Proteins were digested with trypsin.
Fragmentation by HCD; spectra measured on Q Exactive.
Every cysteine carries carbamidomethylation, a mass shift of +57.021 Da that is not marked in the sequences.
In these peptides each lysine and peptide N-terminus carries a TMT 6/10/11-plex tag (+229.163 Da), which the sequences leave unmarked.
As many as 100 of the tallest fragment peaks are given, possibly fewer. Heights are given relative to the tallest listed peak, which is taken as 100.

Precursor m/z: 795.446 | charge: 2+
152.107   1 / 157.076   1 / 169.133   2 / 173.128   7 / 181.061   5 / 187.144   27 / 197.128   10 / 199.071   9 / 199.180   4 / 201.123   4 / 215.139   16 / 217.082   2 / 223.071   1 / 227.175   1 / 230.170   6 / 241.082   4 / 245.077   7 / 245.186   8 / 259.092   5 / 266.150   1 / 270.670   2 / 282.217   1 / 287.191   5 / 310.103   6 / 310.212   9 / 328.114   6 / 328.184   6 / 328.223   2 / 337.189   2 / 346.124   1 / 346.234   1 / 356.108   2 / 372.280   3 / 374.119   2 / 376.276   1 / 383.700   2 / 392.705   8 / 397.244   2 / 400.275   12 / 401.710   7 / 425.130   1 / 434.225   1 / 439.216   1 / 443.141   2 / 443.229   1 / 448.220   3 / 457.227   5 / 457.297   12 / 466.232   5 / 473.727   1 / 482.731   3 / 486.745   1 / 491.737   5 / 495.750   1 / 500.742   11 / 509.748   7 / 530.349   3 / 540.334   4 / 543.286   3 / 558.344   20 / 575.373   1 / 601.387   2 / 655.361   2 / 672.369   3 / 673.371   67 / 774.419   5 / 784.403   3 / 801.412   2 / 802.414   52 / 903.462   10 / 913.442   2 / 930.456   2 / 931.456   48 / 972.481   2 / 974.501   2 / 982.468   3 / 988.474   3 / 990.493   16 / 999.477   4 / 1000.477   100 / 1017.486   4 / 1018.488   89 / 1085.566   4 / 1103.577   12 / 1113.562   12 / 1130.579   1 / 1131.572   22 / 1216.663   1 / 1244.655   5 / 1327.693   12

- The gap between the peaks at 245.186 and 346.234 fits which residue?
  The residue matching the gap of 101.048 is threonine (T), residue mass 101.048.

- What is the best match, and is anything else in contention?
  GLGTDEESILTLL [confident, 99%]

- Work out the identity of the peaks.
  int. SI-CO (173.13); int. LT-CO (187.14); int. LT-H2O (197.13); int. TD-H2O (199.07); int. SI (201.12); int. LT (215.14); int. TD (217.08); y2-H2O (227.18); whole tag (230.17); int. EE-H2O (241.08); int. DE (245.08); y2 (245.19); int. EE (259.09); b1 (287.19); int. TDE-H2O (328.11); y3-H2O (328.22); int. TDE (346.12); y3 (346.23); int. DEE-H2O (356.11); a2 (372.28); int. DEE (374.12); b2 (400.28); b3 (457.30); a4 (530.35); b4-H2O (540.33); b4 (558.34); b5-H2O (655.36); b5 (673.37); a6 (774.42); b6-H2O (784.40); b6 (802.41); a7 (903.46); b7-H2O (913.44); b7 (931.46); a8 (990.49); b8-H2O (1000.48); b8 (1018.49); a9 (1103.58); b9-H2O (1113.56); b9 (1131.57); a10 (1216.66); b10 (1244.66); b11-H2O (1327.69)